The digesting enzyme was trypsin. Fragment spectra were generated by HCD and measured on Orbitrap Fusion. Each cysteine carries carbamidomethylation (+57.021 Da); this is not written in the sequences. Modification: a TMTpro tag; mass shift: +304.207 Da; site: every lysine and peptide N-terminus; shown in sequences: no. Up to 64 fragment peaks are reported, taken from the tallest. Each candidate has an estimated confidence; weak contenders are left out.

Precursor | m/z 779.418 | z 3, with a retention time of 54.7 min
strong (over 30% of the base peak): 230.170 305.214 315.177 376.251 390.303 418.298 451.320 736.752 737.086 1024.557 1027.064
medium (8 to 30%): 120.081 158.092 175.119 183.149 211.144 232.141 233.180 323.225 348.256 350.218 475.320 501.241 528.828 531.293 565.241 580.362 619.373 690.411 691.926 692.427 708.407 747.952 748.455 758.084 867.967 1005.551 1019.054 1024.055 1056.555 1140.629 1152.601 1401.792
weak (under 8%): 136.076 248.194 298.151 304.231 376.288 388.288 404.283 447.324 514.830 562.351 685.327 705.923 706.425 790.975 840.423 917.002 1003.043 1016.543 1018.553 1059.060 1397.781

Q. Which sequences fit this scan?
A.
1. AVSGAPLRPGTVLGTM[Oxidation]EM[Oxidation]GR 0.99

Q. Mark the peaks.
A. 175.12 y1; 232.14 y2; 376.25 b1; 475.32 b2; 562.35 b3; 619.37 b4; 690.41 b5; 528.83 b8++; 705.92 b12++; 790.98 b14++; 158.09 y1-NH3; 315.18 y3-CH4SO; 348.26 a1; 447.32 a2; 758.08 parent-CH4SO+++; 305.21 whole tag; 706.43 b12++ 13C

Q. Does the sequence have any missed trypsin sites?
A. It has none.

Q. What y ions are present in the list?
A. y1 and y2.